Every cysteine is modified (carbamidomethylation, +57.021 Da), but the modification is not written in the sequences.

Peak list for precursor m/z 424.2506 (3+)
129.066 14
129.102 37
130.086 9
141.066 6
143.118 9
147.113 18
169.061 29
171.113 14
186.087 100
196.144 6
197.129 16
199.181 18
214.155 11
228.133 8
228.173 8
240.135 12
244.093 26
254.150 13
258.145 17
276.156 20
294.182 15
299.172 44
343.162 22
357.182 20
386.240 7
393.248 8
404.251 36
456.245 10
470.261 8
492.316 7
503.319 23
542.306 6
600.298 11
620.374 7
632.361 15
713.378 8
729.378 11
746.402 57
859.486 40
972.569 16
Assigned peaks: 147.113 [y1], 276.156 [y2], 404.251 [y3], 503.319 [y4], 632.361 [y5], 746.402 [y6], 859.486 [y7], 972.569 [y8], 171.113 [b2], 299.172 [b3], 129.102 [y1-H2O], 130.086 [y1-NH3], 258.145 [y2-H2O], 386.240 [y3-H2O], 729.378 [y6-NH3], 542.306 [y9-NH3^2], 143.118 [a2], 186.087 [int GQ], 228.133 [int IN], 228.173 [int VK], 244.093 [int NE], 343.162 [int NEV], 456.245 [int INEV], 470.261 [int IINE]
Likeliest peptide: IGQIINEVKEK (firm, 99%)
Modifications: none | Elemental formula: C56H99N15O18 | Explained intensity: 74% | Bond coverage: 9 of 10 | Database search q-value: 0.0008 | Protein match: Phenylalanine--tRNA ligase alpha subunit (pheS, Q8RHB4) | Location: 57-67 | Measured neutral mass: 1269.730 Da

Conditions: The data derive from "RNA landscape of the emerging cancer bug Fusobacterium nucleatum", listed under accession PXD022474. The specimen is from Fusobacterium nucleatum subsp. nucleatum ATCC 23726. The sample: strain: ATCC 23726. The digesting enzyme was trypsin. Precursors were fragmented using HCD; instrument: Orbitrap Fusion.